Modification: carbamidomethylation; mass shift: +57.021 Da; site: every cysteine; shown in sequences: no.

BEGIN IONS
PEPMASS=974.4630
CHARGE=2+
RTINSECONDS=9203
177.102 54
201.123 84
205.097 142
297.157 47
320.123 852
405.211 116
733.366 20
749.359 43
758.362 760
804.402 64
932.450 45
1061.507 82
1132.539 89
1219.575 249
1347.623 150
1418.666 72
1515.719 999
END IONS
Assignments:
733.366 y6
804.402 y7
1061.507 y9
1132.539 y10
1219.575 y11
1347.623 y13
1418.666 y14
1515.719 y15
758.362 y15(2+)
205.097 b2
320.123 b3
749.359 y15-H2O(2+)
177.102 a2
297.157 int(PAGA)
Peptide: GFDIPAGASAEQACEAVVR
Chance of being right: 99%
Could also be: nothing close
Theoretical neutral mass: 1946.9156 Da
Source protein: Uncharacterized protein (PP_0299, Q88R35)
Neutral mass: 1946.911 Da
Residues whose order the peaks leave open: G1-F2, G7-A8, E11-Q12, C14-R19

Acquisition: The sample was sourced from Pseudomonas putida KT2440. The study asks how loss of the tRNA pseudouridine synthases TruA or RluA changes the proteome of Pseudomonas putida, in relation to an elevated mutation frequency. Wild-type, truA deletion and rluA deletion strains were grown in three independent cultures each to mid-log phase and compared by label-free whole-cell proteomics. The sample: strain: PaW85 (KT2440 isogenic); material: whole cells; genotype: truA deletion; medium: M9 glucose + casamino acids; time: mid-log phase. Enzyme: trypsin. For these measurements the instrument was LTQ Orbitrap XL.